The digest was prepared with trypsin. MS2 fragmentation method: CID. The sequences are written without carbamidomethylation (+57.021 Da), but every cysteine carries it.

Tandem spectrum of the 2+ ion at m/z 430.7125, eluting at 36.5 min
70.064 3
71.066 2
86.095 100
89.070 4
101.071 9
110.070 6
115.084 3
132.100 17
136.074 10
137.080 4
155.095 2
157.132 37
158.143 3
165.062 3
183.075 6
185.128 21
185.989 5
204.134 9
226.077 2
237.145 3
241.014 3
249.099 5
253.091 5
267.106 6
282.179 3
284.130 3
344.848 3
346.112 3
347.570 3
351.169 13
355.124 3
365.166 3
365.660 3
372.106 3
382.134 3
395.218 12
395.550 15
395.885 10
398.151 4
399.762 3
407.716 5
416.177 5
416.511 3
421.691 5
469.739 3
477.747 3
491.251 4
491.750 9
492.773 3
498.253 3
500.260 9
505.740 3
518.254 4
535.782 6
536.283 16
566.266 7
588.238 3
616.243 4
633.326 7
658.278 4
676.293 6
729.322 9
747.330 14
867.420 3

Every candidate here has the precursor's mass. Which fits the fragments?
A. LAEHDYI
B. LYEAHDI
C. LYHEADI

LAEHDYI, labeled A. b and y ions matched to peaks: 7 for A, 4 for B and 4 for C.

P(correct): 85%
What each peak is:
86.095: imm(L/I)
110.070: imm(H)
132.100: y_1
136.074: imm(Y)
157.132: a_2
185.128: b_2
249.099: EH-18 internal
253.091: HD internal
267.106: EH internal
365.166: b_6^2
382.134: EHD internal
566.266: b_5
658.278: y_5-18
676.293: y_5
729.322: b_6
747.330: y_6